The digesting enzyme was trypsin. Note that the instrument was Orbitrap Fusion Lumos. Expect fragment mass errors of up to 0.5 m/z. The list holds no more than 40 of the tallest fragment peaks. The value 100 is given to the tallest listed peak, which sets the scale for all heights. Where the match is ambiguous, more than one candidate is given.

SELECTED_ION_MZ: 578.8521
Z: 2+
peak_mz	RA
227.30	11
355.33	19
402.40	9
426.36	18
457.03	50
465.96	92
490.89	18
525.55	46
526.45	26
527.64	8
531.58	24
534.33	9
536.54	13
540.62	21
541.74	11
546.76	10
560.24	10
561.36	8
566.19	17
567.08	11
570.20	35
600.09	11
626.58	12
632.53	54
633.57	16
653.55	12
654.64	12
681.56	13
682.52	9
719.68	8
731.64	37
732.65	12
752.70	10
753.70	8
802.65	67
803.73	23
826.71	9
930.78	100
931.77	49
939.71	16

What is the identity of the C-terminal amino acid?
Lysine [K].

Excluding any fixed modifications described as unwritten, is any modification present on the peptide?
None.

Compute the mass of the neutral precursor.
Taking the proton mass 1.00728 off the m/z and then multiplying by 2 gives 1155.690 Da.

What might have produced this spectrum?
LIQAVTEALAK
Confidence: 0.99
Other candidates: none

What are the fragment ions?
402.40 y(4)
531.58 y(5)
632.53 y(6)
731.64 y(7)
802.65 y(8)
930.78 y(9)
465.96 y(9)^2+
227.30 b(2)
355.33 b(3)
426.36 b(4)
525.55 b(5)
626.58 b(6)
826.71 b(8)
939.71 b(9)
457.03 y(9)-H2O^2+
570.20 p-H2O^2+
633.57 y(6) isotope
732.65 y(7) isotope
803.73 y(8) isotope
931.77 y(9) isotope

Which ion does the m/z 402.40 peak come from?
That peak, m/z 402.40, is y(4): the last 4 residues (ALAK), charge 1+.

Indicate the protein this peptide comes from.
Glutamate decarboxylase (SELMODRAFT_444651, D8SBV2), residues 450 to 460; number of other genes with the same peptide: 1.

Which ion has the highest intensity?
m/z 930.78 = y(9); the last 9 residues (QAVTEALAK), charge 1+.

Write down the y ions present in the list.
y4, y5, y6, y7, y8 and y9.